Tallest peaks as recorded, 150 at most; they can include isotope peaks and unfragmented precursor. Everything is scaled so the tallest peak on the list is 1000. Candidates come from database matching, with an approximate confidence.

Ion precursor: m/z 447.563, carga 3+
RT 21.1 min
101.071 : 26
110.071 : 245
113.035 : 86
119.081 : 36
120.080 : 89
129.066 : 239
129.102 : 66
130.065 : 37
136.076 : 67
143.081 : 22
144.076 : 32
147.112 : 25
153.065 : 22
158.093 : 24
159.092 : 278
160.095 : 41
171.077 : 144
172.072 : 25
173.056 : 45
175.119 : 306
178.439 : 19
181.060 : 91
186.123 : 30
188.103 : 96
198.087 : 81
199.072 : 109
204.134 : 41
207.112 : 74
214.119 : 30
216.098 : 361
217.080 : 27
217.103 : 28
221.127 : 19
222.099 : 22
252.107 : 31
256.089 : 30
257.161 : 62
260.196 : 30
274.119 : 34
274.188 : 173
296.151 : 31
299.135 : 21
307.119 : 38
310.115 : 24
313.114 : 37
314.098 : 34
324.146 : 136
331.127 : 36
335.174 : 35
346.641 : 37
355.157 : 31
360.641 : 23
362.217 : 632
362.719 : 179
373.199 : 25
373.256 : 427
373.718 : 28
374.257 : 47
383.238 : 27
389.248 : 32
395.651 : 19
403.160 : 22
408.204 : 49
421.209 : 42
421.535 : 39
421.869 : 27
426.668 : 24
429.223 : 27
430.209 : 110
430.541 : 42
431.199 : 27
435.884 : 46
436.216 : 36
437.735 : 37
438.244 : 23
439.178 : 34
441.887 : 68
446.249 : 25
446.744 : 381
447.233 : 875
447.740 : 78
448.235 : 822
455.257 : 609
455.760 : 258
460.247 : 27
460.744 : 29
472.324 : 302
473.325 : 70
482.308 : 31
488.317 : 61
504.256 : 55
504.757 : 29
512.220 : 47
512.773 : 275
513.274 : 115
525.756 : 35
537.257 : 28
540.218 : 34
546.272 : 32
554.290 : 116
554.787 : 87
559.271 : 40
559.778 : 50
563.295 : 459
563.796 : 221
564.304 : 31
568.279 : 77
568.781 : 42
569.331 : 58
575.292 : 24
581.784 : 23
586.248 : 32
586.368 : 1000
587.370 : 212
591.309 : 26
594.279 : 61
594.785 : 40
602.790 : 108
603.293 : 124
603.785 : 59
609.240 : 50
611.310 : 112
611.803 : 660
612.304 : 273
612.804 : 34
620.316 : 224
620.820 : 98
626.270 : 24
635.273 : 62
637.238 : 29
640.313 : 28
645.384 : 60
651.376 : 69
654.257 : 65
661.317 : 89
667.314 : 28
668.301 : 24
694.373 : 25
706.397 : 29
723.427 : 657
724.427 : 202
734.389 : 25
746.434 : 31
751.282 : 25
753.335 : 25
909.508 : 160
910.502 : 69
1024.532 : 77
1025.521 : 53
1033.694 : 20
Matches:
#1 TNTDWHNVVVR (0.99)
Mods: none; Calculated monoisotopic mass: 1339.6633 Da; Share of listed intensity explained: 61%; Bonds covered: 10 of 10; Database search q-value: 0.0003; Protein's organism: Cellulophaga lytica; Neutral mass: 1339.667 Da; Order taken from the database: none
Fragment ions: 175.119 -> y1+, 274.188 -> y2+, 373.256 -> y3+, 472.324 -> y4+, 586.368 -> y5+, 723.427 -> y6+, 362.217 -> y6++, 909.508 -> y7+, 455.257 -> y7++, 1024.532 -> y8+, 512.773 -> y8++, 563.295 -> y9++, 620.316 -> y10++, 216.098 -> b2+, 158.093 -> y1-NH3+, 257.161 -> y2-NH3+, 706.397 -> y6-NH3+, 504.256 -> y8-NH3++, 554.290 -> y9-H2O++, 611.310 -> y10-H2O++, 611.803 -> y10-NH3++, 198.087 -> b2-H2O+, 199.072 -> b2-NH3+, 299.135 -> b3-H2O+, 426.668 -> b7-NH3++, 188.103 -> a2+, 441.887 -> prec-NH3+++, 186.123 -> int(NV-CO), 214.119 -> int(NV), 217.080 -> int(TD), 296.151 -> int(WH-CO), 313.114 -> int(NTD-H2O), 324.146 -> int(WH), 331.127 -> int(NTD), 403.160 -> int(TDW), 537.257 -> int(WHNV), 540.218 -> int(TDWH), 110.071 -> imm H, 159.092 -> imm W, 160.095 -> imm W 13C, 217.103 -> b2+ 13C, 362.719 -> y6++ 13C, 374.257 -> y3+ 13C, 455.760 -> y7++ 13C, 473.325 -> y4+ 13C, 504.757 -> y8-NH3++ 13C, 513.274 -> y8++ 13C, 554.787 -> y9-H2O++ 13C, 563.796 -> y9++ 13C, 587.370 -> y5+ 13C, 612.304 -> y10-NH3++ 13C, 612.804 -> y10-NH3++ 13C2, 620.820 -> y10++ 13C, 724.427 -> y6+ 13C

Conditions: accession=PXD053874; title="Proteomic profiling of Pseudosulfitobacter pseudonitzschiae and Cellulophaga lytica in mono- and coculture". Species in the dataset: Cellulophaga lytica and Pseudosulfitobacter pseudonitzschiae. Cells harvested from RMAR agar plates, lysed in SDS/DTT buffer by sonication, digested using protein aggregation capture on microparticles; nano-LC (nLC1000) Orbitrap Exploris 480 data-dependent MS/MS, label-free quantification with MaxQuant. Digested with trypsin. Measured on Orbitrap Exploris 480 (HCD).